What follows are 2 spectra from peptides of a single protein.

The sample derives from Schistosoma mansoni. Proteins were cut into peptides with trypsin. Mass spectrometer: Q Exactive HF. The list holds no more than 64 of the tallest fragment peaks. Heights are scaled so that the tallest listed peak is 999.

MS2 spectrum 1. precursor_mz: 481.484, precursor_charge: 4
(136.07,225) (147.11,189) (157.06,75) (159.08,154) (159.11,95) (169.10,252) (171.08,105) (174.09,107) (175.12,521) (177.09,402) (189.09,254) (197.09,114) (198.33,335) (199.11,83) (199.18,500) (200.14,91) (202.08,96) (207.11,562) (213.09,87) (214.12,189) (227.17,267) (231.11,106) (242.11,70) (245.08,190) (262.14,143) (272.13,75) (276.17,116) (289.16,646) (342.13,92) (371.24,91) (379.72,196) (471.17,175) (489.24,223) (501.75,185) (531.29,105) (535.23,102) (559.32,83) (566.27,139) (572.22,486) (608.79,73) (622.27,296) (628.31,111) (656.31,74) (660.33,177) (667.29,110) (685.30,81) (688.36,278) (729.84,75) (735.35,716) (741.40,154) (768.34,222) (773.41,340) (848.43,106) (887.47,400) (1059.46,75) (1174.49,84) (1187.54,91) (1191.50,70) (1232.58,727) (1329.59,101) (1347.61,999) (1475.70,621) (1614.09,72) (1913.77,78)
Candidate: VNSFKDTEDELRAENR (almost certain)
Assigned peaks: y1 (175.12), b2-NH3 (197.09), b2 (214.12), y2-NH3 (272.13), y2 (289.16), y6(2+) (379.72), y4 (489.24), y8(2+) (501.75), y9(2+) (566.27), y5-NH3 (628.31), y12-NH3(2+) (729.84), y6-NH3 (741.40), y7 (887.47), y10 (1232.58), y11-H2O (1329.59), y11 (1347.61), y12 (1475.70)
Another precursor seems to contribute: LLLSASDDK/2 at m/z 481.26, with y1 (147.11), b2 (227.17), y2 (262.14), y5 (535.23), y6 (622.27), y7 (735.35), y8 (848.43)

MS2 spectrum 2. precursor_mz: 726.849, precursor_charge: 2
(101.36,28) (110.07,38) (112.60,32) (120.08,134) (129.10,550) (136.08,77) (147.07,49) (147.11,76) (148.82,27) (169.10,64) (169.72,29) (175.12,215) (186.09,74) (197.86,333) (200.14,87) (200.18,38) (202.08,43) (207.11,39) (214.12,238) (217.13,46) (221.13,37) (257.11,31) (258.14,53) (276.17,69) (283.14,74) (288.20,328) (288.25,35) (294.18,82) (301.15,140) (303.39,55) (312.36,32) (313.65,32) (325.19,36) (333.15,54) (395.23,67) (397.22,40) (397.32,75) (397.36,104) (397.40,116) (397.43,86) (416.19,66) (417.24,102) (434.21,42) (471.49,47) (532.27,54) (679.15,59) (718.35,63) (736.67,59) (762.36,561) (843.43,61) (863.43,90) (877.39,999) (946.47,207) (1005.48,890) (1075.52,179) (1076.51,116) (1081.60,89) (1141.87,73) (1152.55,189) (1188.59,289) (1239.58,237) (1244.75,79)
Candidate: VNSFKDTEDELR (almost certain)
Assigned peaks: F immonium (120.08), y1 (175.12), internal-NS (202.08), b2 (214.12), internal-FK (276.17), b3-H2O (283.14), y2 (288.20), b3 (301.15), y3 (417.24), y4 (532.27), y6 (762.36), y7 (877.39), y8 (1005.48), y9 (1152.55), y10 (1239.58)

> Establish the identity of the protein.
Putative p30 dbc protein (G4VSY1).

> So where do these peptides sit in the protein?
VNSFKDTEDELR (768-779), VNSFKDTEDELRAENR (768-783).

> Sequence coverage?
That is 16 of 880 residues, so 2%.